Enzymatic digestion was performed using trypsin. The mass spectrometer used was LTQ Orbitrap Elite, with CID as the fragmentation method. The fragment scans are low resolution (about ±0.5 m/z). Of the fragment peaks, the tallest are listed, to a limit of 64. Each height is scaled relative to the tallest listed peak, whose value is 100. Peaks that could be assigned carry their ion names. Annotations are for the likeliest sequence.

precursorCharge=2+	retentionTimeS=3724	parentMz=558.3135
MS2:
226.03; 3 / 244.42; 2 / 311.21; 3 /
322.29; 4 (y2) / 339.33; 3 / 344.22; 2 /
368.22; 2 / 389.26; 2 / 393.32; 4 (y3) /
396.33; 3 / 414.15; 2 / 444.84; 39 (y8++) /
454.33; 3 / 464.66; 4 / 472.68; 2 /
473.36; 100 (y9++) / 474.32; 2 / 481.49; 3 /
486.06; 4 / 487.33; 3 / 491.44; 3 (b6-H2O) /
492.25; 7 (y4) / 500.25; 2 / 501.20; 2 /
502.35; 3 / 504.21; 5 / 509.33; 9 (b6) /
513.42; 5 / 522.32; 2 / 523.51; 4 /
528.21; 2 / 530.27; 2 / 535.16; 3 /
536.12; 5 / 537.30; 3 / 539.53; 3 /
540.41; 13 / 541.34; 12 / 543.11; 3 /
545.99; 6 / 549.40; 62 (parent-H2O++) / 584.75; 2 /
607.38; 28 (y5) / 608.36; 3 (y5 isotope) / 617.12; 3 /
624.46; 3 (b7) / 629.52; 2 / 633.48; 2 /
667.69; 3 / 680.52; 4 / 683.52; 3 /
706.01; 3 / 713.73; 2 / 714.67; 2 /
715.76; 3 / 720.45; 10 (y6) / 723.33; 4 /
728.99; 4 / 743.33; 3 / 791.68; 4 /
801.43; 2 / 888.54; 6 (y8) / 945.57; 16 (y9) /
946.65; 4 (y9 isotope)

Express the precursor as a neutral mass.
The neutral mass is 1114.612 Da, from (m/z − 1.00728) × 2.

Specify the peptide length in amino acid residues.
11 residues long.

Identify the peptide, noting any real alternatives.
1. GIGPALDVAFR | 0.99

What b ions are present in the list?
b6 and b7.